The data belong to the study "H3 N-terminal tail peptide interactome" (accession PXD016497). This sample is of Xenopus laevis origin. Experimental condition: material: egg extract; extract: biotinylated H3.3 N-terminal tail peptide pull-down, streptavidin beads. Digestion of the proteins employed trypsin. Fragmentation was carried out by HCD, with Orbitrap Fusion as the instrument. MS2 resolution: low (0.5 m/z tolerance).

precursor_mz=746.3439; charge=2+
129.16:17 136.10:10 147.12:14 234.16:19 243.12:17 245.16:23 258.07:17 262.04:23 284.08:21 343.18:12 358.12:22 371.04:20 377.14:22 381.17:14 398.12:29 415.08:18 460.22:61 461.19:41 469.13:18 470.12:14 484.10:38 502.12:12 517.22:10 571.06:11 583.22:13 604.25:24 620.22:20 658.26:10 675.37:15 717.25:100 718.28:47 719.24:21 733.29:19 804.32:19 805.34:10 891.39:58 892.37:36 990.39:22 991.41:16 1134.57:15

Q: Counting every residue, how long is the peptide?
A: Length: 14 residues.

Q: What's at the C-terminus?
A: That is lysine (K).

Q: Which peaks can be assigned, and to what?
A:
* 891.39 = y8+
* 484.10 = b5-H2O+
* 892.37 = y8+ 13C
* 604.25 = y5+
* 358.12 = b3+
* 990.39 = y9+
* 733.29 = y6+
* 804.32 = y7+
* 415.08 = b4+
* 258.07 = y2-H2O+
* 243.12 = b2+
* 991.41 = y9+ 13C
* 1134.57 = y11+
* 147.12 = y1+
* 583.22 = b6-H2O+
* 502.12 = b5+
* 805.34 = y7+ 13C
* 517.22 = y4+

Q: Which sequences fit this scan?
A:
  [+42.0106]-AEDGSVSAESLQEK, probability 0.99